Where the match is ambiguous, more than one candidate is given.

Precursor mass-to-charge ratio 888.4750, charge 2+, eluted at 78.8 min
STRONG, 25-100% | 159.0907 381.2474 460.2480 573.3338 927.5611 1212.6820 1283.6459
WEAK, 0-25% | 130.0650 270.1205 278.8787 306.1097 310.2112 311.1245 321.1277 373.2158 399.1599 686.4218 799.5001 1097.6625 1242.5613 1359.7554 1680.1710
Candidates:
1. WTEFDGLGALIISPTR (prob. 90%)
Modified residues: none
Precursor mass error: +5.7 ppm
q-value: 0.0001
Protein match: ATP-dependent RNA helicase HCA4 (HCA4, P20448)
Location: 108-123
Stretches of unproven order: W1-E3, G6-L7, G8-A9, P14-R16
Marked peaks:
159.0907	W immonium
270.1205	b2-H2O+
373.2158	y3+
399.1599	b3-H2O+
460.2480	y4+
573.3338	y5+
686.4218	y6+
799.5001	y7+
927.5611	y9+
1097.6625	y11+
1212.6820	y12+
1359.7554	y13+

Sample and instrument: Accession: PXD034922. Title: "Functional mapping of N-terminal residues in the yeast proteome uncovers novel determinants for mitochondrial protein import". Sample origin: Saccharomyces cerevisiae. Sample details: strain: BY4741; material: cells; genotype: NAT3-protein A tagged; treatment: bait Nat3p (NatB); extract: IgG affinity purification of translating ribosomes (sel-TRAP). Cleavage enzyme: trypsin. Fragmentation was carried out by HCD, with Q Exactive as the instrument.